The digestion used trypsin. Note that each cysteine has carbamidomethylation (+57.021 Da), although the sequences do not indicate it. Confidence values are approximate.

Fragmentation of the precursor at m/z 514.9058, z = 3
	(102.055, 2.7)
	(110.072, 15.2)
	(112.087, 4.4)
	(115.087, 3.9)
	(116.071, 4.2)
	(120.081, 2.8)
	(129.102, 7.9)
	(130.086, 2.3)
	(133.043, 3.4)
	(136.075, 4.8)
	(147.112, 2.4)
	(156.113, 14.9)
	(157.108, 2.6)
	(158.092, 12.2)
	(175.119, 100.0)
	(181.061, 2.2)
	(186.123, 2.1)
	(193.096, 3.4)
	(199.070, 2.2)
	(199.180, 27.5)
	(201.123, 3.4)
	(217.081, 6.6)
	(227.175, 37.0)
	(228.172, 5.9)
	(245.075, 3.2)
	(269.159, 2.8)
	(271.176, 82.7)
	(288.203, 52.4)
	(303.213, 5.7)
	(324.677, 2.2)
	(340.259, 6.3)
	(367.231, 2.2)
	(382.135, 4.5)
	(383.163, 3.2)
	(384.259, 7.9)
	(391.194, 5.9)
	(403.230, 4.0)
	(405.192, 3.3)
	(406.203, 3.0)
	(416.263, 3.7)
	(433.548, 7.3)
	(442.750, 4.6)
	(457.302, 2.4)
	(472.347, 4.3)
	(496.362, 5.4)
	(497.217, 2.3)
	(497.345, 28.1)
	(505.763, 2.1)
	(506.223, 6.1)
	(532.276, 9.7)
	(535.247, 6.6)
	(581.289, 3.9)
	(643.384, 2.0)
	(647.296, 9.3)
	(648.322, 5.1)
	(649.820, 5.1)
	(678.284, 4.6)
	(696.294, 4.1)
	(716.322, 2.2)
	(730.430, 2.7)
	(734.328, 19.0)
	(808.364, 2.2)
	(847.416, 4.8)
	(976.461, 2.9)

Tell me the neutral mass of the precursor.
1541.696 Da, found by subtracting 1.00728 from the m/z and multiplying the difference by 3.

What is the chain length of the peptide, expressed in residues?
Residue count: 13.

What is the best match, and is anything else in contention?
  DEHGKELSDEDIR | confident, 99%

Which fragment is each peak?
102.06 [immonium E]; 110.07 [immonium H]; 112.09 [immonium R-NH3]; 157.11 [y1-H2O]; 158.09 [y1-NH3]; 175.12 [y1]; 186.12 [int(GK)]; 201.12 [int(LS)]; 217.08 [a2]; 245.08 [b2]; 271.18 [y2-NH3]; 288.20 [y2]; 382.14 [b3]; 403.23 [y3]; 405.19 [b7++]; 433.55 [y11+++]; 497.22 [b9-H2O++]; 506.22 [b9++]; 532.28 [y4]; 581.29 [y10++]; 647.30 [y5]; 649.82 [y11++]; 678.28 [b6-H2O]; 696.29 [b6]; 716.32 [y6-H2O]; 734.33 [y6]; 847.42 [y7]; 976.46 [y8]